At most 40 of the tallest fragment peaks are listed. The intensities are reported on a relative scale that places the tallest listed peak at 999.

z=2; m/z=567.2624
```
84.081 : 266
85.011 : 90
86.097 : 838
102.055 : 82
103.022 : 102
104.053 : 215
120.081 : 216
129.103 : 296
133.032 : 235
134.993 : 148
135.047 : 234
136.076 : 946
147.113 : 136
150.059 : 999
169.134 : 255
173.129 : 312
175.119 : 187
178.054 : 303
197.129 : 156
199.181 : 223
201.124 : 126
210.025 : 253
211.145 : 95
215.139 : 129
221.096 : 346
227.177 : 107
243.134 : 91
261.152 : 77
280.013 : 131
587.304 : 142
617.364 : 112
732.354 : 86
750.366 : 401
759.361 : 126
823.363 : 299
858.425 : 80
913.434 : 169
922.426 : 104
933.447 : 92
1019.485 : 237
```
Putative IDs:
1) KSELEYYAM (prob. 0.99)
Molecular formula: C51H76N10O17S
Error: -0.7 ppm
Share of listed intensity explained: 50%
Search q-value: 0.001
From protein: Large ribosomal subunit protein eL30 (RPL30, P14120)
Organism: Saccharomyces cerevisiae
Specificity: one end was not made by the enzyme
Residues whose order the peaks leave open: K1-E5
What each peak is:
```
84.081 : 266 <imm. K-NH3>
85.011 : 90 <?>
86.097 : 838 <imm. L/I>
102.055 : 82 <imm. E>
103.022 : 102 <?>
104.053 : 215 <imm. M>
120.081 : 216 <?>
129.103 : 296 <?>
133.032 : 235 <?>
134.993 : 148 <?>
135.047 : 234 <?>
136.076 : 946 <imm. Y>
147.113 : 136 <?>
150.059 : 999 <y1>
169.134 : 255 <?>
173.129 : 312 <?>
175.119 : 187 <?>
178.054 : 303 <?>
197.129 : 156 <?>
199.181 : 223 <?>
201.124 : 126 <?>
210.025 : 253 <?>
211.145 : 95 <?>
215.139 : 129 <int. EL-CO>
221.096 : 346 <y2>
227.177 : 107 <?>
243.134 : 91 <int. EL>
261.152 : 77 <?>
280.013 : 131 <?>
587.304 : 142 <b5>
617.364 : 112 <?>
732.354 : 86 <b6-H2O>
750.366 : 401 <b6>
759.361 : 126 <?>
823.363 : 299 <?>
858.425 : 80 <?>
913.434 : 169 <b7>
922.426 : 104 <?>
933.447 : 92 <?>
1019.485 : 237 <?>
```

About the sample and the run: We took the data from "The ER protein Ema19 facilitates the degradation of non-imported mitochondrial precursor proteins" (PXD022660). The study covers Chlamydomonas reinhardtii and Saccharomyces cerevisiae. Experimental condition: material: cell lysate; medium: full medium with 2% glucose; extract: GFP-Trap co-immunoprecipitation, on-bead tryptic digest. Digestion of the proteins employed trypsin. Which instrument? Q Exactive HF. Fragment m/z values are singly charged equivalents where a charge could be assigned, and as recorded otherwise.